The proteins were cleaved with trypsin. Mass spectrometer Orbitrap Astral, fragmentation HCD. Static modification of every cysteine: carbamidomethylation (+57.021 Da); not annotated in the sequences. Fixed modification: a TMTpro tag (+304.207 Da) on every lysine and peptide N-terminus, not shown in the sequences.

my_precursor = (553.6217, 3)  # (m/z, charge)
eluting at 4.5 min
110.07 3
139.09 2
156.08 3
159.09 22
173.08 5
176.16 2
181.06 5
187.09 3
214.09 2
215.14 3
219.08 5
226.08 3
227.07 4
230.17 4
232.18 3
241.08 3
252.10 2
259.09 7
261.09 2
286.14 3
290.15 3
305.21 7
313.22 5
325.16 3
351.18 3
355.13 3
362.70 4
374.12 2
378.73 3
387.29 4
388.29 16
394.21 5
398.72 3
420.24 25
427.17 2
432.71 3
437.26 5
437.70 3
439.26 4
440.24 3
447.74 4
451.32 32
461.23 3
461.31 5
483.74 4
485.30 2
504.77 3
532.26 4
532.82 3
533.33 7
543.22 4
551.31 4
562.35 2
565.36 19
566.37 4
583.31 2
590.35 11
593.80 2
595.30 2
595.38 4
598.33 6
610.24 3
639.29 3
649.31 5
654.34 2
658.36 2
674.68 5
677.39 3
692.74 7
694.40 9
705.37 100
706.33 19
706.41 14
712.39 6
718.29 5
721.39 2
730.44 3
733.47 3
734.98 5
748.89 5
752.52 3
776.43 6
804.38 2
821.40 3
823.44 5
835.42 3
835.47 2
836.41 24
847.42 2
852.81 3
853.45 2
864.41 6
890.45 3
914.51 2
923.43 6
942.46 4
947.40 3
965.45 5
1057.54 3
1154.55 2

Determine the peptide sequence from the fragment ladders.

Taking the precursor at m/z 553.6217 with its charge of 3+, we get a neutral mass of 1657.843 Da.

Start at 19.018 (water plus a proton) and follow the y series from the C-terminus:
y1 451.32: +432.30 = K(+304.21)
y2 565.36: +114.04 = N
y3 694.40: +129.04 = E
y4 823.44: +129.04 = E
Remaining mass between the last y ion and MH+: 835.41 = residues left unassigned

The b ladder begins at 1.007 (a proton) and is read from the N-terminus:
b1 420.24: +419.23 = D with the terminal +304.21
b2 533.33: +113.09 = L/I
b3 590.35: +57.02 = G
b4 705.37: +115.02 = tentatively D
b5 836.41: +131.04 = M
b6 965.45: +129.04 = E
From the last b ion up to MH+ less water: 675.39 = residues left unassigned

Together the steps give DLG<gap 115.02>MEENK, with each open stretch written as its mass. Any L could be I.

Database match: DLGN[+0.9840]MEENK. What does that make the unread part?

N[+0.9840] weighs 115.027, for the gap of 115.02.
Peptide mass: 1657.848 Da (calculated).

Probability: 99%
Annotation: {"y1": 451.32, "y2": 565.36, "y3": 694.40, "y4": 823.44, "b1": 420.24, "b2": 533.33, "b3": 590.35, "b4": 705.37, "b5": 836.41, "b6": 965.45, "y3-NH3": 677.39, "a3": 562.35, "LGN[+0.9840] internal": 286.14, "whole tag": 305.21}